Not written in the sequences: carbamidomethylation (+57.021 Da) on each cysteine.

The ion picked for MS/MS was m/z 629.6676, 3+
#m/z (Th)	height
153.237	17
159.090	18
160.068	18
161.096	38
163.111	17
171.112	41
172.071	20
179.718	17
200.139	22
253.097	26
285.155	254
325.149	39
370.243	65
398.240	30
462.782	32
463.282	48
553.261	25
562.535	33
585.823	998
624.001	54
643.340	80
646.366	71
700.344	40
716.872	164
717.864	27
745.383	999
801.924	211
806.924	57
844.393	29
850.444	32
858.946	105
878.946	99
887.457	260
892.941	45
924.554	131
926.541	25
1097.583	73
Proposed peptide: LGNLGFDPGRVDGIFGPR 0.90
Modified residues: none
Molecular formula: C85H131N25O24
Theoretical neutral mass: 1885.9799 Da
Matched intensity: 80%
Cleavages seen: 8 of 17
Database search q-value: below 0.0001
Species: Ferrimicrobium acidiphilum
Order not fixed by the main ion series: P8-D12, G13-R18
Fragment annotation:
171.112: b2
172.071: internal-GN
285.155: b3
370.243: a4
398.240: b4
585.823: y11^2
643.340: y12^2
646.366: y6
716.872: y13^2
745.383: y14^2
801.924: y15^2
858.946: y16^2
878.946: y17-NH3^2
887.457: y17^2

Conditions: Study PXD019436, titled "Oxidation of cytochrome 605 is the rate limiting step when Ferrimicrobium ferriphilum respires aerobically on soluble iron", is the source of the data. The sample comes from Ferrimicrobium acidiphilum DSM 19497. The sample: strain: DSM 19497; material: cells. Digestion enzyme: trypsin. Spectra were acquired by HCD fragmentation; the instrument was Orbitrap Fusion.